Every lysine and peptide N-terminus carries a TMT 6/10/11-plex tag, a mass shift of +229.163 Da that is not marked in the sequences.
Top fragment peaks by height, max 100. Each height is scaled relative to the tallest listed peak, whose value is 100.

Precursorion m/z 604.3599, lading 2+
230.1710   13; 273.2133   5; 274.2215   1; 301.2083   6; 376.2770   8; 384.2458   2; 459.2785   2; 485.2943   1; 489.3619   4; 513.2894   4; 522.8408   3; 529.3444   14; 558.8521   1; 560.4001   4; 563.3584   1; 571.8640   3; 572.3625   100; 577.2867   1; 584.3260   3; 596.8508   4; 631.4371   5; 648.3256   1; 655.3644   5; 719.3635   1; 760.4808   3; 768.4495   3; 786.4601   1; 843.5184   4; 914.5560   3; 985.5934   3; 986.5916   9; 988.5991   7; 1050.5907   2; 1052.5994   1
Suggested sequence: AM(ox)EAALK
Confidence: secure
Calculated monoisotopic mass: 1206.7048 Da
Intensity explained: 76%
Bond coverage: 6 of 6
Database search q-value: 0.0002
Source protein: Stretchin-Mlck, isoform R (Strn-Mlck, A1ZA73)
Observed mass: 1206.705 Da
Order not fixed by the main ion series: none
Interpreted peaks:
572.3625,precursor-CH4SO++
230.1710,whole tag
376.2770,y1
301.2083,b1
273.2133,a1
631.4371,y4
655.3644,b5-CH4SO
560.4001,y3
489.3619,y2
843.5184,y6-CH4SO
513.2894,b3-CH4SO
584.3260,b4-CH4SO
768.4495,b6-CH4SO
760.4808,y5
384.2458,b2-CH4SO
719.3635,b5
577.2867,b3
648.3256,b4

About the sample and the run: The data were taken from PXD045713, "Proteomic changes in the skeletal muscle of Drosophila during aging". Source species: Drosophila melanogaster. Experimental condition: run type: fraction series; strain: w1118; material: thorax (skeletal muscle), male; mixed conditions: age 1 week and 8 weeks; fraction: 14. Protein digestion was performed with trypsin. The spectra come from Orbitrap Fusion, and fragmentation was by HCD.